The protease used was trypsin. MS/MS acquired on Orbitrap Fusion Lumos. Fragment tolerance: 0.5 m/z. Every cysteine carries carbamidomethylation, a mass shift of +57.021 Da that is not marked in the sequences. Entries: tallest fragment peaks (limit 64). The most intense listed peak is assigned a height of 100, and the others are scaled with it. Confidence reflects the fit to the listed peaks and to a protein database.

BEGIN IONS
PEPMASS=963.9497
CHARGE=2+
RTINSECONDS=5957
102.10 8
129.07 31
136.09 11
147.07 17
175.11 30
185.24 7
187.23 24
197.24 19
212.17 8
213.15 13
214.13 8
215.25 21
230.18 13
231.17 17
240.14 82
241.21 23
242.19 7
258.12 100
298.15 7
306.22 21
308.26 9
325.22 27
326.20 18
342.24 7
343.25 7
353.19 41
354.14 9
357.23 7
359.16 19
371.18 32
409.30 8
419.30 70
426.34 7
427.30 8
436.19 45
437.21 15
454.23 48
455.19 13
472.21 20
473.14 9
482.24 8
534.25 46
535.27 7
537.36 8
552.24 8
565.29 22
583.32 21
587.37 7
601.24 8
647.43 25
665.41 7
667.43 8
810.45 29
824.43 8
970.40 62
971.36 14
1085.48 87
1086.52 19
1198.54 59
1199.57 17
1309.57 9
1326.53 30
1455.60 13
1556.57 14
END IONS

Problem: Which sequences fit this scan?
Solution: EQLTEQLDCYLDLMR
Confidence: almost certain, 99%

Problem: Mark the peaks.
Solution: 258.12 -> b2 | 1085.48 -> y8 | 240.14 -> b2-H2O | 419.30 -> y3 | 970.40 -> y7 | 1198.54 -> y9 | 454.23 -> b4-H2O | 534.25 -> y4 | 353.19 -> b3-H2O | 371.18 -> b3 | 175.11 -> y1 | 1326.53 -> y10 | 810.45 -> y6 | 647.43 -> y5 | 583.32 -> b5-H2O | 306.22 -> y2 | 472.21 -> b4 | 1086.52 -> y8 iso1 | 1199.57 -> y9 iso1 | 971.36 -> y7 iso1 | 1556.57 -> y12 | 1455.60 -> y11 | 230.18 -> a2 | 136.09 -> imm(Y) | 1309.57 -> y10-NH3 | 601.24 -> b5 | 824.43 -> b7-H2O | 102.10 -> a1 | 535.27 -> y4 iso1 | 343.25 -> a3

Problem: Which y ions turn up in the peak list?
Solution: y1, y2, y3, y4, y5, y6, y7, y8, y9, y10, y11 and y12.

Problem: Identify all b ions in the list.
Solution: b2, b3, b4 and b5.

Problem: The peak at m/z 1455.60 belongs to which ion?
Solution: The ion y11 gives the peak at m/z 1455.60; it corresponds to the last 11 residues (EQLDCYLDLMR), charge 1+.